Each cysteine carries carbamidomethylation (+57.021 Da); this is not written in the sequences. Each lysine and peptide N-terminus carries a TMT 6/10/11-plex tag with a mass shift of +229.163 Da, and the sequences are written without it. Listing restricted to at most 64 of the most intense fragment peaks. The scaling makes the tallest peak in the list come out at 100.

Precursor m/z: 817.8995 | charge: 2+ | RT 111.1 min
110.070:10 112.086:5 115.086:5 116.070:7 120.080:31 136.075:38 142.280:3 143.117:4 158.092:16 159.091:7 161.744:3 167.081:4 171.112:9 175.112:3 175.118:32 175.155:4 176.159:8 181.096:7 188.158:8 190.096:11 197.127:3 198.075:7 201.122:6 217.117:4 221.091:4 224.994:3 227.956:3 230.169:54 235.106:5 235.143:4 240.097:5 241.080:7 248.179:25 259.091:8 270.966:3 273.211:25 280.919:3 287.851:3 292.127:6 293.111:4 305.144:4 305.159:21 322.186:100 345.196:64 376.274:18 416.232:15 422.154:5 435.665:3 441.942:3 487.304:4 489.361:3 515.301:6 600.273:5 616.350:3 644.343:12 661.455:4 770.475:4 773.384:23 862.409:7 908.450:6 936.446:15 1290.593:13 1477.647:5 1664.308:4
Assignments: 112.086 (immonium R-17), 120.080 (immonium F), 136.075 (immonium Y), 143.117 (int(AV-28)), 158.092 (y1-17), 171.112 (int(AV)), 175.118 (y1), 230.169 (tag ion), 241.080 (int(EE-18)), 259.091 (int(EE)), 293.111 (int(EY)), 305.159 (y2-17), 322.186 (y2), 345.196 (b1), 416.232 (b2), 422.154 (int(EEY)), 487.304 (a3), 515.301 (b3), 600.273 (y4), 616.350 (a4), 644.343 (b4), 773.384 (b5), 862.409 (y6), 908.450 (a6), 936.446 (b6), 1290.593 (y10)
Peptide matches:
1. N[Deamidated]AVEEYVYDFR | 99%
Formula: C72[13C]4H108N15[15N]O24
Error: +1.1 ppm
Matched intensity: 68%
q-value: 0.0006
Source protein: Heat shock 70 kDa protein 4L (HSPA4L, O95757)
Taxon: Homo sapiens
Neutral mass: 1633.784 Da
Residues the ladder does not order: Y8-D9

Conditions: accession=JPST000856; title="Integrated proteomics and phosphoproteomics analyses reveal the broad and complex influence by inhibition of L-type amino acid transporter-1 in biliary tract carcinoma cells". The sample is from Homo sapiens. The digest was prepared with trypsin. Acquired on Q Exactive.